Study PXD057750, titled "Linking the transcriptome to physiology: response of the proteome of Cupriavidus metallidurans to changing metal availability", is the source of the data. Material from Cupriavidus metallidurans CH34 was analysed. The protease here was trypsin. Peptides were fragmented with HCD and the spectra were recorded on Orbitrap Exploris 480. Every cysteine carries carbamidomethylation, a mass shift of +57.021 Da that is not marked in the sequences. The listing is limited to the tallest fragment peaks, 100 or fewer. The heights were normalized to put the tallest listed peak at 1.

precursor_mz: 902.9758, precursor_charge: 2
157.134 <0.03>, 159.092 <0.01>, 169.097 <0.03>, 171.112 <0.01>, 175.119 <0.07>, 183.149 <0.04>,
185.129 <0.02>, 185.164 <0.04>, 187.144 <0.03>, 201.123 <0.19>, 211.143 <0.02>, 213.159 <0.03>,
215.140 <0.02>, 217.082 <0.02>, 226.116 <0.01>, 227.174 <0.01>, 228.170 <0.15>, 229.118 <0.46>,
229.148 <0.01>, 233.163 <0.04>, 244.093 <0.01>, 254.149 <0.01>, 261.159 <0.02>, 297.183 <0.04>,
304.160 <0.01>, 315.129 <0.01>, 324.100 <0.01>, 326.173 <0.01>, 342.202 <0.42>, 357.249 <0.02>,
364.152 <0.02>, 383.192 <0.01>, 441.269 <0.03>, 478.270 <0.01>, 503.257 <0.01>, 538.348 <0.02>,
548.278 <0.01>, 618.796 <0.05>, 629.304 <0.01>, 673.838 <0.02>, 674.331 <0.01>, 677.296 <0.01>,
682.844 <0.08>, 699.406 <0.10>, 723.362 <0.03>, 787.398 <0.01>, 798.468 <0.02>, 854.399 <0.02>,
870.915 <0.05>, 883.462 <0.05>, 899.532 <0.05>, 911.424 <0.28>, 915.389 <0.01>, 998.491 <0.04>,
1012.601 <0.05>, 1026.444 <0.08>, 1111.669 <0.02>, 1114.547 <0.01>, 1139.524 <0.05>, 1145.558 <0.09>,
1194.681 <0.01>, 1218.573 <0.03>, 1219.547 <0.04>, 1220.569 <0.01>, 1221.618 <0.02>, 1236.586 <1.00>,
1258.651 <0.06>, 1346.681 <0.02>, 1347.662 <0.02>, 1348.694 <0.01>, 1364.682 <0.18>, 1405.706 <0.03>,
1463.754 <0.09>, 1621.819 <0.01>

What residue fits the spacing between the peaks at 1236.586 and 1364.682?
For a gap of 128.096, the match is lysine (K), with residue mass 128.095.

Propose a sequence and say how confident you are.
- DIIVKPLDGMGGMGVFR: near certain

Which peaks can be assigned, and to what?
175.119: y1+
183.149: int(PL-CO)
185.164: int(IV-CO)
201.123: a2+
211.143: int(PL)
213.159: int(IV)
227.174: int(II)
228.170: int(VK)
229.118: b2+
326.173: int(PLD)
342.202: b3+
383.192: int(PLDG)
441.269: b4+
618.796: y12++
673.838: y13-H2O++
674.331: y13-NH3++
682.844: y13++
723.362: y7+
854.399: y8+
911.424: y9+
1026.444: y10+
1139.524: y11+
1218.573: y12-H2O+
1219.547: y12-NH3+
1236.586: y12+
1346.681: y13-H2O+
1347.662: y13-NH3+
1364.682: y13+
1463.754: y14+

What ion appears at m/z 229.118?
m/z 229.118 corresponds to b2+, i.e. the first 2 residues (DI), charge 1+.

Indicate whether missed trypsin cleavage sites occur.
Zero.

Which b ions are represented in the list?
b2, b3 and b4.

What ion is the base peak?
The ion y12+ gives the peak at m/z 1236.586; it corresponds to the last 12 residues (PLDGMGGMGVFR), charge 1+.